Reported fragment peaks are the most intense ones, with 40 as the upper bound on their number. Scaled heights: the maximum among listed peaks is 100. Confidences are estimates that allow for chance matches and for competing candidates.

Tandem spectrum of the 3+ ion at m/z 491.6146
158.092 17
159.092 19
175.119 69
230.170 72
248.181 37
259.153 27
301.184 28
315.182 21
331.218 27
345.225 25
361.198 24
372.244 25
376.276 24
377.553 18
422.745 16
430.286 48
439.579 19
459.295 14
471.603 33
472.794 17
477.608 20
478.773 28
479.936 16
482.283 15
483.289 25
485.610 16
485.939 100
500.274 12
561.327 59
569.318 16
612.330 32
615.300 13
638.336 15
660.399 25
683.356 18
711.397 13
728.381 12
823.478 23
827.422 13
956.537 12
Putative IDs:
#1 (tmt)-RNEVLDRWR, probability 98%
PTMs: a TMT 6/10/11-plex tag on the N-terminus; Share of listed intensity explained: 50%; Cleavages seen: 4 of 8; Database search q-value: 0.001; From protein: Spectrin alpha chain, non-erythrocytic 1 (SPTAN1, Q13813); Position in protein: 1526-1534; Measured neutral mass: 1471.822 Da; Stretches of unproven order: R1-E3, V4-D6
Fragment ions: 175.119 -> y1, 361.198 -> y2, 259.153 -> y3²⁺, 422.745 -> y6²⁺, 315.182 -> b3²⁺, 956.537 -> b6, 478.773 -> b6²⁺, 158.092 -> y1-NH3, 500.274 -> y3-NH3, 615.300 -> y4-NH3, 728.381 -> y5-NH3, 483.289 -> b2-NH3, 612.330 -> b3-NH3, 711.397 -> b4-NH3, 485.610 -> precursor-H2O³⁺, 485.939 -> precursor-NH3³⁺, 159.092 -> Imm-W, 230.170 -> cleaved tag

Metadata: Source species: Homo sapiens. Experimental condition: material: lung tissue; clinical group: never-smoker lung adenocarcinoma without EGFR or ALK alteration; extract: tryptic peptides, high-pH reversed-phase fraction, global proteome; fraction: 15. Digested with trypsin. The instrument in this experiment was Q Exactive; ions were fragmented by HCD.